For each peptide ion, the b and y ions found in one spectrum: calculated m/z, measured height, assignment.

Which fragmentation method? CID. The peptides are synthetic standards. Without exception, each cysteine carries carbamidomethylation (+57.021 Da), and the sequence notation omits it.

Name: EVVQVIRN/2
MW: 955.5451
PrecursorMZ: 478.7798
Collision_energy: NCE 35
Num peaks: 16
229.118 18 b_2
289.162 100 y_2
315.190 15 y_5++
328.187 9 b_3
364.724 43 y_6++
402.246 92 y_3
412.753 23 b_7++
414.259 4 y_7++
456.245 11 b_4
501.314 65 y_4
555.314 19 b_5
629.373 47 y_5
668.398 20 b_6
728.441 35 y_6
824.499 30 b_7
827.510 13 y_7

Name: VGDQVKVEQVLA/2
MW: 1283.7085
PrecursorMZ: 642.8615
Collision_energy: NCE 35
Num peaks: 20
203.139 4 y_2
272.124 2 b_3
302.207 2 y_3
400.183 6 b_4
428.232 1 b_8++
430.266 4 y_4
492.261 13 b_9++
499.251 28 b_5
541.796 100 b_10++
559.309 2 y_5
564.817 2 y_10++
593.327 1 y_11++
598.338 76 b_11++
627.346 8 b_6
726.414 7 b_7
786.472 8 y_7
855.457 8 b_8
885.540 3 y_8
983.516 13 b_9
1082.584 35 b_10

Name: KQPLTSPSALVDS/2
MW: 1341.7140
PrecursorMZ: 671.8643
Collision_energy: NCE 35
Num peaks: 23
221.077 6 y_2
257.161 4 b_2
320.145 5 y_3
328.192 2 b_6++
433.229 4 y_4
455.753 6 b_9++
467.298 10 b_4
504.266 3 y_5
512.295 37 b_10++
561.830 85 b_11++
568.345 31 b_5
591.298 2 y_6
619.343 100 b_12++
655.377 26 b_6
688.351 19 y_7
775.383 26 y_8
839.462 5 b_8
876.431 10 y_9
910.499 17 b_9
1023.583 40 b_10
1086.568 24 y_11
1122.652 28 b_11
1214.626 1 y_12